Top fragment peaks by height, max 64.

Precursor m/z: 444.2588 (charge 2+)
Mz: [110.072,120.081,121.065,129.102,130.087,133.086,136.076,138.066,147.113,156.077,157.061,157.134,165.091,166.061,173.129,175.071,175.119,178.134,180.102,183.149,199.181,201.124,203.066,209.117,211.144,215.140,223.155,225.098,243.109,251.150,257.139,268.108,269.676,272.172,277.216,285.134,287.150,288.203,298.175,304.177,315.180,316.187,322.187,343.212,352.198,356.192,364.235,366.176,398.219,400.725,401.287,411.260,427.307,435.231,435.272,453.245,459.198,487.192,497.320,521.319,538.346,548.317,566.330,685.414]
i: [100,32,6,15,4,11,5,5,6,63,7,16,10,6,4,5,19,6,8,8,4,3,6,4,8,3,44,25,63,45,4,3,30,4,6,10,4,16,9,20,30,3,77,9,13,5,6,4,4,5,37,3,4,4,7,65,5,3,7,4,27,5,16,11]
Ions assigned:
  110.072 immonium H
  322.187 b3
  453.245 y4
  156.077 y1
  243.109 y2
  251.150 int(LH)
  223.155 int(LH-CO)
  225.098 y2-H2O
  304.177 b3-H2O
  157.134 a2
  566.330 y5
  352.198 y6++
  298.175 int(PIS)
  183.149 int(IP-CO)
  211.144 int(IP)
  435.272 b4
  364.235 int(LHI)
  138.066 y1-H2O
  548.317 y5-H2O
  356.192 y3
  173.129 int(IS-CO)
  435.231 y4-H2O
  411.260 int(IPIS)
  201.124 int(IS)
Peptide call: ALHIPISH
Estimated confidence: 0.99
Alternatives: none close
Molecular formula: C41H66N12O10 | Theoretical neutral mass: 886.5025 Da | Intensity explained: 61% | Bonds covered: 6 of 7 | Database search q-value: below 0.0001 | Order not fixed by the main ion series: A1-L2

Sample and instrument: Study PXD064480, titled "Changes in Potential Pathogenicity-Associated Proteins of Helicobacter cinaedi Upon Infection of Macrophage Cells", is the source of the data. The analysed material came from Helicobacter cinaedi CCUG 18818 = ATCC BAA-847. Conditions of this sample: strain: ATCC BAA-847. Cleavage enzyme: trypsin. Spectra were acquired on Q Exactive HF.